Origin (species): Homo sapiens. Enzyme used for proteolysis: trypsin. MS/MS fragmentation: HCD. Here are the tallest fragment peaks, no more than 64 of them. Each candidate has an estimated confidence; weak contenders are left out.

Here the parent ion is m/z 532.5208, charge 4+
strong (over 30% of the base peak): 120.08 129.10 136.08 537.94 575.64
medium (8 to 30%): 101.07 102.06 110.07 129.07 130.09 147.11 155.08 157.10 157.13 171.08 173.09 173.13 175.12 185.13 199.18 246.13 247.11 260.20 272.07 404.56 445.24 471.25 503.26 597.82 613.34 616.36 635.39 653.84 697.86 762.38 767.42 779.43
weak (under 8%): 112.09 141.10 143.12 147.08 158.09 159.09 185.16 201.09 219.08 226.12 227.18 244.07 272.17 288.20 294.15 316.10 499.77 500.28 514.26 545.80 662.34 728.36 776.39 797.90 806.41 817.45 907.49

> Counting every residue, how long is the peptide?
Residue count: 19.

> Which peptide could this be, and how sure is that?
EC[+57.0215]LLAEAEGRPLREPGSSR
Reliability: 99%

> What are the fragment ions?
y(1) +R: 175.12
y(9)^2: 499.77
y(11)^3 +GR: 404.56
y(13)^3 +AE: 471.25
y(14)^3 +E: 514.26
y(15)^2 +A: 806.41
y(15)^3: 537.94
y(16)^3 +L: 575.64
y(17)^3 +L: 613.34
y(1)-NH3: 158.09
y(11)-NH3^2: 597.82
y(12)-NH3^2: 662.34
y(13)-NH3^2: 697.86
y(14)-NH3^2: 762.38
y(15)-NH3^2: 797.90
b(2)-H2O: 272.07
a(1): 102.06
immonium R-NH3: 112.09